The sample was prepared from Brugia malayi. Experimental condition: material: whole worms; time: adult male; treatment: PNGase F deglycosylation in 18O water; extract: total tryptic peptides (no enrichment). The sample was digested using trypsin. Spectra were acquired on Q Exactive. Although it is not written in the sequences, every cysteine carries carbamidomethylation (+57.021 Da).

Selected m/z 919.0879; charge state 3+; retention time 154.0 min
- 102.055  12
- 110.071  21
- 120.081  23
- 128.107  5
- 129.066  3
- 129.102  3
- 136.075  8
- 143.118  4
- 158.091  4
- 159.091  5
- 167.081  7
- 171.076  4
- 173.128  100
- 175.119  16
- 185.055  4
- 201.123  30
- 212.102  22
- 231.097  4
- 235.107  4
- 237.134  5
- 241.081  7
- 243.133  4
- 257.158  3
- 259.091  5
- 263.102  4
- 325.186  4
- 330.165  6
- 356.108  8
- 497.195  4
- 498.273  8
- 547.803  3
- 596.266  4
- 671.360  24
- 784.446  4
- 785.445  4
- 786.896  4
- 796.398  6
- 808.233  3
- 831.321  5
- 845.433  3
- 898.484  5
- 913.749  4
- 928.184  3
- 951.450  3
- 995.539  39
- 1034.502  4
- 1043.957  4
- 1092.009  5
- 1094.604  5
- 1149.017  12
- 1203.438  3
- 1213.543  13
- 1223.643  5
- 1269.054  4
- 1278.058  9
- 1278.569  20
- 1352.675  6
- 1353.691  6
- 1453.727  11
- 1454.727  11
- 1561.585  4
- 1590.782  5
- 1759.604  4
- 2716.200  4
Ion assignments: 175.12 y1; 671.36 y5; 784.45 y6; 898.48 y7; 995.54 y8; 498.27 y8++; 1094.60 y9; 547.80 y9++; 1223.64 y10; 1352.68 y11; 1453.73 y12; 1590.78 y13; 845.43 y14++; 1149.02 y19++; 1213.54 y20++; 1278.06 y21++; 201.12 b2; 330.17 b3; 831.32 b14++; 158.09 y1-NH3; 257.16 y2-NH3; 786.90 y13-H2O++; 951.45 y16-H2O++; 1269.05 y21-H2O++; 173.13 a2; 212.10 int PN; 231.10 int TE; 235.11 int DF-CO; 237.13 int VH; 241.08 int EE-H2O; 243.13 int LE; 259.09 int EE; 263.10 int DF; 325.19 int PNL; 497.20 int HTEE; 102.06 imm(E); 110.07 imm(H); 120.08 imm(F); 159.09 imm(W); 785.45 y6 iso1; 1278.57 y21++ iso1; 1454.73 y12 iso1
Candidate peptides:
  SLEEDDFDDVHTEEVPNLPNWVR (confidence 99%)
Mods: none
Formula: C120H175N31O44
Calculated mass: 2754.2409 Da
Intensity explained: 83%
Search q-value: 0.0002
Taxon: Brugia malayi
Residues whose order the peaks leave open: S1-L2, D5-D9, P19-V22